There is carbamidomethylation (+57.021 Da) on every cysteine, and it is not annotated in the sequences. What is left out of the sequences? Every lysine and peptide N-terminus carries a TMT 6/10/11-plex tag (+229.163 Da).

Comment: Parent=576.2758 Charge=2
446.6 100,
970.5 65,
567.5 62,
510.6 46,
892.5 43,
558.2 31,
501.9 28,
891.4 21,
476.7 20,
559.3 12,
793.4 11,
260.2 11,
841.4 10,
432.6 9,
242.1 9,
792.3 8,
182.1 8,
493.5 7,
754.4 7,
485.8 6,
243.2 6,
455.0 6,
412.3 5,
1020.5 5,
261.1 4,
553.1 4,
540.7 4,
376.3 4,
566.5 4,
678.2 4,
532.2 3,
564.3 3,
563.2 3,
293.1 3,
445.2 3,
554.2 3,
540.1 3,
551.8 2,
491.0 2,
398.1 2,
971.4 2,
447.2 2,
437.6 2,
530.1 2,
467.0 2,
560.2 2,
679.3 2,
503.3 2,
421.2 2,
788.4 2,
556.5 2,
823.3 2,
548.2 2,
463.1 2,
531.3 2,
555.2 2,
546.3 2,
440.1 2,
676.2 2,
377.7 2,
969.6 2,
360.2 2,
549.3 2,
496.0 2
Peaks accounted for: y1+ = 182.1, y3+ = 398.1, b4+ = 754.4, b5+ = 841.4, b6+ = 970.5, y2-H2O+ = 293.1, p-H2O++ = 567.5, b6+ M+1 = 971.4
Match: VFDYSEY (0.95)
Mods: only the fixed ones | Intensity explained: 25% | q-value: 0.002 | Protein's organism: Rattus norvegicus | Termini: one end was not made by the enzyme | Stretches of unproven order: V1-Y4

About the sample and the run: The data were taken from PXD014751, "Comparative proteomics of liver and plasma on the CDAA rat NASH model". Origin (species): Rattus norvegicus. Rats were fed a choline-deficient L-amino acid-defined (CDAA) diet with cholesterol to induce NASH or a choline-supplemented (CSAA) control diet, and liver and plasma were profiled by TMT proteomics at 12 weeks to find fibrosis-predictive plasma biomarkers. Healthy and diseased animals were distributed equally across TMT plexes, and the results were integrated with liver RNA-Seq and histology. Sample details: strain: Han Wistar (RjHan:WI); time: 12 weeks on diet; diet: CDAA and CSAA animals mixed in one TMT plex. Digestion of the proteins employed trypsin. These are CID spectra acquired on Orbitrap Fusion Lumos. Fragment tolerance: 0.5 m/z.